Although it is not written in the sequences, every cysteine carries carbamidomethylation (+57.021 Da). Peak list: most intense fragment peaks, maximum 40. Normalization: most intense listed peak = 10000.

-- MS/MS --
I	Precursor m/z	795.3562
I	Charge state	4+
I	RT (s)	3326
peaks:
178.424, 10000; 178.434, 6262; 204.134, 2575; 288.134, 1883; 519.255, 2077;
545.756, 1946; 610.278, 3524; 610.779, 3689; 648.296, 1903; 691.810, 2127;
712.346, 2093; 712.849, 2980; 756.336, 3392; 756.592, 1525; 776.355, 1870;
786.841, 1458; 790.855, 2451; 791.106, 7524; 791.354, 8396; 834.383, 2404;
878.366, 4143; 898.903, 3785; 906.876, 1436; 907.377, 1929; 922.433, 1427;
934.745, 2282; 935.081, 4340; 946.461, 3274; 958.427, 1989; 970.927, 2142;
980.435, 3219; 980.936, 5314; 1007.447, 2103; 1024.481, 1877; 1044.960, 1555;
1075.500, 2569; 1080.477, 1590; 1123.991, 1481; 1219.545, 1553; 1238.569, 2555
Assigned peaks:
y(2) +GK: 204.13
y(4) +WE: 519.26
y(5) +E: 648.30
y(6) +Q: 776.36
y(8) +GL: 946.46
y(9) +E: 1075.50
y(10) +Y: 1238.57
y(12)++ +GK: 712.35
y(14)++ +ED: 834.38
y(15)++ +E: 898.90
y(16)++ +Y: 980.44
y(17)++ +E: 1044.96
y(18)++ +A: 1080.48
y(19)++ +S: 1123.99
y(23)+++: 934.75
y(24)+++ +A: 958.43
y(25)+++ +F: 1007.45
b(10)++: 545.76
b(11) +E: 1219.55
b(11)++: 610.28
b(12)++ +Y: 691.81
b(13)++ +E: 756.34
b(15)++ +ED: 878.37
b(16)++ +G: 906.88
b(17)++ +K: 970.93
y(10)-H2O++: 610.78
b(3)-H2O: 288.13
precursor-H2O++++: 790.86
precursor-NH3++++: 791.11
y(12)++ M+1: 712.85
precursor-NH3++++ M+1: 791.35
b(16)++ M+1: 907.38
y(23)+++ M+1: 935.08
y(16)++ M+1: 980.94
Interpretation: GTFAHRDFSAEYEEDGKYEGLQEWEGK
Confidence in the match: 0.99
Molecular formula: C141H196N36O49
Theoretical neutral mass: 3177.3952 Da
Mass error: +0.2 ppm
Share of listed intensity explained: 81%
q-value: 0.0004
Organism: Homo sapiens
Measured neutral mass: 3177.396 Da

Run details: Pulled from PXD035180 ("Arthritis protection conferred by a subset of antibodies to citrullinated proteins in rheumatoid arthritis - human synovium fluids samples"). The specimen is from Homo sapiens. Synovial fluid from rheumatoid arthritis patients was subjected to immunoprecipitation with monoclonal anti-citrullinated protein antibodies (E4, L2, and the non-citrulline-binding mutant E4m) to identify captured proteins. Sample conditions: material: synovial fluid, immunoprecipitated; clinical group: rheumatoid arthritis. Proteolytic enzyme: trypsin. MS/MS on Orbitrap Fusion Lumos, fragmentation by HCD.